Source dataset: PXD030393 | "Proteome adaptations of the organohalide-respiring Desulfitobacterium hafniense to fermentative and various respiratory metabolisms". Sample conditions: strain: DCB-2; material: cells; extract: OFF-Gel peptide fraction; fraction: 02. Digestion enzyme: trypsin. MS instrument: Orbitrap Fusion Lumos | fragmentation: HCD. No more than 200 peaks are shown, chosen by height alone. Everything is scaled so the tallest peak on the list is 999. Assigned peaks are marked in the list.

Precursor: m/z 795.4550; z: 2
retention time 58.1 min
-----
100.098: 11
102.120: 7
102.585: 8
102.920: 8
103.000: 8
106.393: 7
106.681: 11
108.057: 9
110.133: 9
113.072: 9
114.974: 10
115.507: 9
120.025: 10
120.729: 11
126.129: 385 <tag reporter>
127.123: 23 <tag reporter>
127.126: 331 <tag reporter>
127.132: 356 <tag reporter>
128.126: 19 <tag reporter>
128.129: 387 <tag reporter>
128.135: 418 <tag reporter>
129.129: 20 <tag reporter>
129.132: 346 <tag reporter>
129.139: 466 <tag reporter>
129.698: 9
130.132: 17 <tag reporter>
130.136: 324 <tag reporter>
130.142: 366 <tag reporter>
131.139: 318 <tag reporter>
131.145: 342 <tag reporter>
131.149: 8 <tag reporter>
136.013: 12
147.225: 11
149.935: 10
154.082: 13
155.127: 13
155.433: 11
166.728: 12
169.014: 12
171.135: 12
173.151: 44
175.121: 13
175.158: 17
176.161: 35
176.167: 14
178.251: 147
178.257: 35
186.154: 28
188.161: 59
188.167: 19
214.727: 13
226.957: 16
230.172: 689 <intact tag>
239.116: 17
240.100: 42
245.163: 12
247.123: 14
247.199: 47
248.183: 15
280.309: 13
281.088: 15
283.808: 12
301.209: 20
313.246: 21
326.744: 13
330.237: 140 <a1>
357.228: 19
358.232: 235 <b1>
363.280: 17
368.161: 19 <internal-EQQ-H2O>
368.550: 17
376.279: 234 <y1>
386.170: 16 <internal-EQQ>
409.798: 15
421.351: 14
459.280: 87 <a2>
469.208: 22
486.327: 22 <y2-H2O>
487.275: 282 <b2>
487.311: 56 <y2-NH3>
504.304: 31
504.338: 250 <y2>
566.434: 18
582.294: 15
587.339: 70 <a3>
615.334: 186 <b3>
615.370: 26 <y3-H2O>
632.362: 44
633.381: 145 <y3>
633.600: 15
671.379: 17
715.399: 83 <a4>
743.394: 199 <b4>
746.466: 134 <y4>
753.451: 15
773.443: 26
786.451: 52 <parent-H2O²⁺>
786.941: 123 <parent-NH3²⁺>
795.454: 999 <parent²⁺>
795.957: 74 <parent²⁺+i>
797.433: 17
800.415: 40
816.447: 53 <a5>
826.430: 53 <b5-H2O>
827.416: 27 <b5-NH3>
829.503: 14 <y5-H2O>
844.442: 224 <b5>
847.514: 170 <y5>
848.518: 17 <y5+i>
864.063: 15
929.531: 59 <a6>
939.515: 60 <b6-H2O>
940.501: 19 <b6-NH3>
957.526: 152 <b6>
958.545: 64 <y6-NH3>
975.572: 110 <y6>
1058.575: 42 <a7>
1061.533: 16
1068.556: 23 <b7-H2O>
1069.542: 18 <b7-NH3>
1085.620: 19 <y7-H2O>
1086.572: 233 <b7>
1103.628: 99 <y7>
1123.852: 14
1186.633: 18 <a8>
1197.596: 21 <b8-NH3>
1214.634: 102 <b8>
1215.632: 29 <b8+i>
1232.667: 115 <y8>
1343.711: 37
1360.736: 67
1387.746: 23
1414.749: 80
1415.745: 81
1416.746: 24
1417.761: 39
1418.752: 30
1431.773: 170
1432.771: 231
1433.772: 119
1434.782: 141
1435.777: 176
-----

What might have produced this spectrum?
[TMT6plex]-QEQQTLEQK[TMT6plex]
Confidence: 0.99